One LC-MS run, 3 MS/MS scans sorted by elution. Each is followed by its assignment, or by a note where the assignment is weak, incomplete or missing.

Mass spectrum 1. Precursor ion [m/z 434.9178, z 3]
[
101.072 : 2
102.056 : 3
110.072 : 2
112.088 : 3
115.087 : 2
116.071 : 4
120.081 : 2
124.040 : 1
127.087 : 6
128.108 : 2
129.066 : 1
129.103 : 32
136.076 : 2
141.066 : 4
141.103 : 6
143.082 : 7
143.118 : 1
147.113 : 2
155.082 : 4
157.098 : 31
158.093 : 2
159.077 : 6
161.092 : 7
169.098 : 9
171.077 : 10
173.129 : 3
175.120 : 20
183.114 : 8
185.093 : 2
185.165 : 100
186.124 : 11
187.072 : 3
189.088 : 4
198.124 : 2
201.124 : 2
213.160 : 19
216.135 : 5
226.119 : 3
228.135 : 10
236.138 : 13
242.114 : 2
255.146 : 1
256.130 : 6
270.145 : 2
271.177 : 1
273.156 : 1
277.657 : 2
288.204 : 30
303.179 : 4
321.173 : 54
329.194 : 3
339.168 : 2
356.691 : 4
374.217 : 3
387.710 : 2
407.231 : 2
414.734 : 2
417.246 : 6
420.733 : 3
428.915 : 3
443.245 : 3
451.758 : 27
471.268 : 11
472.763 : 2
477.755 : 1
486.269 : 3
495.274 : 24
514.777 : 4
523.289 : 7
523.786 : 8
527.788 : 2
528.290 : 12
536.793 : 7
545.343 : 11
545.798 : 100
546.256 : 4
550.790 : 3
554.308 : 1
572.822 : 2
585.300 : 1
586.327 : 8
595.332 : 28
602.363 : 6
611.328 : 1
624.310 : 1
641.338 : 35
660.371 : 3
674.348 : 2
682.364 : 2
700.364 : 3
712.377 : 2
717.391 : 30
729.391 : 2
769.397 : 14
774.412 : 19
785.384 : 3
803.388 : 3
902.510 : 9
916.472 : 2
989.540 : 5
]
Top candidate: LVTSKGDK[+57.0215]ELR
Match confidence: 60%
Competing matches: LVTSK[+57.0215]GDKELR 5%; LVTSKGD[+57.0215]KELR 5%
Matched peaks (top candidate): 175.120 y1+ +R, 288.204 y2+ +L, 417.246 y3+ +E, 602.363 y4+ +K[+57.0215], 717.391 y5+ +D, 774.412 y6+ +G, 387.710 y6++, 902.510 y7+ +K, 451.758 y7++, 989.540 y8+ +S, 495.274 y8++, 545.798 y9++ +T, 595.332 y10++ +V, 213.160 b2+ +LV, 158.093 y1-NH3+, 271.177 y2-NH3+, 700.364 y5-NH3+, 443.245 y7-NH3++, 486.269 y8-H2O++, 536.793 y9-H2O++, 586.327 y10-H2O++, 185.165 a2+, 428.915 p-H2O+++, 161.092 internal-TS-CO, 171.077 internal-TS-H2O, 173.129 internal-VT-CO, 183.114 internal-VT-H2O, 186.124 internal-KG, 189.088 internal-TS, 198.124 internal-SK-H2O, 201.124 internal-VT, 216.135 internal-SK, 255.146 internal-SKG-H2O, 273.156 internal-SKG, 102.056 imm. E, 112.088 imm. R-NH3

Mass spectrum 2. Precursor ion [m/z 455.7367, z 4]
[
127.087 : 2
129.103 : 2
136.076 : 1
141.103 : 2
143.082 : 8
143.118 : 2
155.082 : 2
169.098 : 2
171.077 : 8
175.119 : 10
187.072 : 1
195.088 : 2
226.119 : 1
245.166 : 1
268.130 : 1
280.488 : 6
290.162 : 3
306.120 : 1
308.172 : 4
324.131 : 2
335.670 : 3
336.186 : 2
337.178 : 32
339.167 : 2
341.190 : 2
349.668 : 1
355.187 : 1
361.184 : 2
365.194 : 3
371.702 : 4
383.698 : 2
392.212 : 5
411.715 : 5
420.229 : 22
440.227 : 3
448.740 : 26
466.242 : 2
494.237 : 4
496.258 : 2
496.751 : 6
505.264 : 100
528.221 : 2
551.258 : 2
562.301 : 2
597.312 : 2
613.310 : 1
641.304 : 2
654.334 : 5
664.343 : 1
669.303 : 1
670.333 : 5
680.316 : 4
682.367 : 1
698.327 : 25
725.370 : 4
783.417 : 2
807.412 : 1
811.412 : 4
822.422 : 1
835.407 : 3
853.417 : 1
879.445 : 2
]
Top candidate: GLHGEFGLP[+15.9949]GPAGPRGER
Match confidence: 90%
Competing matches: -
Modified residues: oxidation on P9
Molecular formula: C79H122N26O24
Theoretical neutral mass: 1818.9125 Da
Matched peaks: 175.119 y1+ +R, 361.184 y3+ +GE, 336.186 y6++ +GPR, 371.702 y7++ +A, 420.229 y8++ +P, 280.488 y8+++, 448.740 y9++ +G, 505.264 y10++ +P[+15.9949], 337.178 y10+++, 308.172 b3+ +GLH, 365.194 b4+ +G, 494.237 b5+ +E, 641.304 b6+ +F, 698.327 b7+ +G, 349.668 b7++, 811.412 b8+ +L, 597.312 y5-NH3+, 654.334 y6-NH3+, 725.370 y7-NH3+, 822.422 y8-NH3+, 411.715 y8-NH3++, 879.445 y9-NH3+, 440.227 y9-NH3++, 496.258 y10-H2O++, 496.751 y10-NH3++, 290.162 b3-H2O+, 680.316 b7-H2O+, 143.118 a2+, 466.242 a5+, 613.310 a6+, 670.333 a7+, 783.417 a8+, 127.087 internal-GP-CO, 141.103 internal-PA-CO, 143.082 internal-P[+15.9949]G-CO, 155.082 internal-GP, 169.098 internal-PA, 171.077 internal-P[+15.9949]G, 187.072 internal-GE, 195.088 internal-HG, 226.119 internal-GPA, 268.130 internal-P[+15.9949]GP, 306.120 internal-HGE-H2O, 324.131 internal-HGE, 339.167 internal-P[+15.9949]GPA

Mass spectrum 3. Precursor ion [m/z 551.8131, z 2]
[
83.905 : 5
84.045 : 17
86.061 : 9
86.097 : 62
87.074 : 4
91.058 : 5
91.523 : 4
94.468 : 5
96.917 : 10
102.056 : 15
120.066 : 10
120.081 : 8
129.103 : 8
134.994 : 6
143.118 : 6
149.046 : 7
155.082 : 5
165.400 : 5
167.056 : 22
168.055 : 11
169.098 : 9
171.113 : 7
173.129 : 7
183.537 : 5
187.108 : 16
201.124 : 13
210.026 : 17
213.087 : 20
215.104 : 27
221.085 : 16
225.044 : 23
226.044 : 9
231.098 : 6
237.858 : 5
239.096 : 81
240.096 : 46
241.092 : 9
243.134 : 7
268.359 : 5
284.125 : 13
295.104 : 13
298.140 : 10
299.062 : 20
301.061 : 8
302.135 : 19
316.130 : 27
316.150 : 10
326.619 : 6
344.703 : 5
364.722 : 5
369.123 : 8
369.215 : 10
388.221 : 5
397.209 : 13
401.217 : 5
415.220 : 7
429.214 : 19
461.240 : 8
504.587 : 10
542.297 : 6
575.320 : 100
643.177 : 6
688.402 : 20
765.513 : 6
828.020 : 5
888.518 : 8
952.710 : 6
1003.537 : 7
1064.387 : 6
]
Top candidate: VDSLIPW[+31.9898]IK
Match confidence: 85%
Competing matches: -
Modified residues: dioxidation on W7
Molecular formula: C52H83N11O15
Theoretical neutral mass: 1101.6070 Da
Matched peaks: 575.320 y4+, 688.402 y5+ +I, 344.703 y5++, 888.518 y7+ +SL, 1003.537 y8+ +D, 215.104 b2+ +VD, 302.135 b3+ +S, 415.220 b4+ +L, 129.103 y1-H2O+, 461.240 y3-NH3+, 284.125 b3-H2O+, 397.209 b4-H2O+, 187.108 a2+, 298.140 internal-DSL-H2O, 316.150 internal-DSL, 429.214 internal-IPW[+31.9898], 542.297 internal-LIPW[+31.9898], 86.097 imm. L/I

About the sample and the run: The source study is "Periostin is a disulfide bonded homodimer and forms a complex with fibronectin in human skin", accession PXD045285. This sample is of Homo sapiens origin. The study characterises the protein periostin in human skin and in dermal and pulmonary fibroblasts in vitro. It asks whether periostin forms disulfide-bonded complexes. Gel bands from non-reduced gels were digested and analysed by LC-MS/MS, showing a periostin homodimer and a periostin–fibronectin complex. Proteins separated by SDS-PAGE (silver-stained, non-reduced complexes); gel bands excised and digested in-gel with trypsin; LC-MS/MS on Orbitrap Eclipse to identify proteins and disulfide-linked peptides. The protein sample was treated with trypsin for digestion. Spectra were recorded on Orbitrap Eclipse using HCD fragmentation.